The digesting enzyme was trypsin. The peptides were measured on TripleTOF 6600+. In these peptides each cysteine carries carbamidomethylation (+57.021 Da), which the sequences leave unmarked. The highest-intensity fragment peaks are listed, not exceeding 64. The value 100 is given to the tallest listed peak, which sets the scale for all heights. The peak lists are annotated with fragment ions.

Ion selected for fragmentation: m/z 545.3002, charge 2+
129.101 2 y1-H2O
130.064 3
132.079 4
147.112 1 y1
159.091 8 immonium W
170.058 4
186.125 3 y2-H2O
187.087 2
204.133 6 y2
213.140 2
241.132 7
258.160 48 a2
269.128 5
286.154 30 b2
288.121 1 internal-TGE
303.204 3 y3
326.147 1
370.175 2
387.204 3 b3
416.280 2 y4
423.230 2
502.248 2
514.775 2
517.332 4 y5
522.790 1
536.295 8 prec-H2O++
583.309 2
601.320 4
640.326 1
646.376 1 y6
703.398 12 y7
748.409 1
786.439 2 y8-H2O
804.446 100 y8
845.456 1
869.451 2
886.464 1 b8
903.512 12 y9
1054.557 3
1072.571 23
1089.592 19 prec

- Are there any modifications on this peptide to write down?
  Modifications to report: none.

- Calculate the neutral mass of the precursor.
  Using (m/z − 1.00728) × 2, the mass is 1088.586 Da.

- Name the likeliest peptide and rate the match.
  {"WVTGETLVGK": "99%"}

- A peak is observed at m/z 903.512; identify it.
  Identity of m/z 903.512: y9 - the last 9 residues (VTGETLVGK), charge 1+.

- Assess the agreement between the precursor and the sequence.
  The calculated m/z comes out at 545.3006, for an error of -0.7 ppm.

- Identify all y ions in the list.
  y1, y2, y3, y4, y5, y6, y7, y8 and y9.